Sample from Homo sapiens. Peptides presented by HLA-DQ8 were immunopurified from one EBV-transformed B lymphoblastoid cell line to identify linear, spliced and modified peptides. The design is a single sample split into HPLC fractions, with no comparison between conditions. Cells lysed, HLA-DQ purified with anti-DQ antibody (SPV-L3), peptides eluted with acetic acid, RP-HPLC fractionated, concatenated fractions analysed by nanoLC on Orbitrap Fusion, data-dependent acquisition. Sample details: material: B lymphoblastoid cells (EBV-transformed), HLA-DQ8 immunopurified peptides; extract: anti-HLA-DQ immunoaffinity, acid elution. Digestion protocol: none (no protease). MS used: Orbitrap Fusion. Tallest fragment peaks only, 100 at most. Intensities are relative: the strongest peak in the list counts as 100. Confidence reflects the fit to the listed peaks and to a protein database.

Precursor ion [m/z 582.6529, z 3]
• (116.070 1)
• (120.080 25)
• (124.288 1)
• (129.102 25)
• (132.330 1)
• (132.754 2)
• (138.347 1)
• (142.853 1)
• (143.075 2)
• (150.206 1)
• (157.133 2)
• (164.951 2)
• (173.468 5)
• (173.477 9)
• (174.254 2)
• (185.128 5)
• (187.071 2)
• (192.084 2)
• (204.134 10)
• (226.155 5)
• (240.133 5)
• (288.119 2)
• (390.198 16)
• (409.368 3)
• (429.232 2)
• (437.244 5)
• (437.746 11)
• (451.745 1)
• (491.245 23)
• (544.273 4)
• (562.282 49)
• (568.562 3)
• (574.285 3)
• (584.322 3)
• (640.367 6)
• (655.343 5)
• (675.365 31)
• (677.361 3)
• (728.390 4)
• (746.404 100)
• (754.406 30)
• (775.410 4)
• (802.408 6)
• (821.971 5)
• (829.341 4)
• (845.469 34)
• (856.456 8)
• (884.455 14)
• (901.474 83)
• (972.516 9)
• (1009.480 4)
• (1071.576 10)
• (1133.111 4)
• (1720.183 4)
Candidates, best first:
1. VPKTVDNFVALATGEKG, 99%
Mods: none; Mass error: +0.5 ppm; Share of listed intensity explained: 78%; Taxon: Homo sapiens
Peaks accounted for:
120.08  immonium F
157.13  internal AL-CO
185.13  internal AL
187.07  internal GE
204.13  y2
226.16  internal PK
288.12  internal TGE
390.20  y4
491.25  y5
544.27  y6-H2O
562.28  y6
584.32  b11-NH3 2+
640.37  b6
655.34  internal PKTVDN
675.37  y7
728.39  y8-H2O
746.40  y8
754.41  b7
775.41  y15 2+
845.47  y9
884.46  b8-NH3
901.47  b8
1071.58  b10